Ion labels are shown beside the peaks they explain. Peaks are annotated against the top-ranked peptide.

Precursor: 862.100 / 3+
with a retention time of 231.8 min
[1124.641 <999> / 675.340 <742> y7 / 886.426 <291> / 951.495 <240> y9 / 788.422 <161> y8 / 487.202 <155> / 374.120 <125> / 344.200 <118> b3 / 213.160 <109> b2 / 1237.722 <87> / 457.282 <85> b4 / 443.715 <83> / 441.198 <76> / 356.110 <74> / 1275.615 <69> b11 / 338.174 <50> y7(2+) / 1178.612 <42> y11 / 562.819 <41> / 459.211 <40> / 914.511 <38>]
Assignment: VLMLIDPSDQYMNLYLPASTSGR
ID confidence: very likely
PTMs: none | Chemical formula: C114H182N28O36S2 | Calculated monoisotopic mass: 2583.2713 Da | Matched intensity: 45% | Backbone bonds with an ion: 8 of 22 | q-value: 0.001 | Source protein: Translation-related protein (yhiI, Q88CH5) | Residues: 212-234 | Species: Pseudomonas putida | Observed mass: 2583.278 Da
Likely also present: EEDILPLADALAAGGIR, 2+, precursor 862.46. Ions: b3 374.120, b4 487.202, y12 1124.641, y13 1237.722

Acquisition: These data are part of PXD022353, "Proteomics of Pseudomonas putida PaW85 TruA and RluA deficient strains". The sample analysed here came from Pseudomonas putida KT2440. Digestion: trypsin. Instrument used: LTQ Orbitrap XL.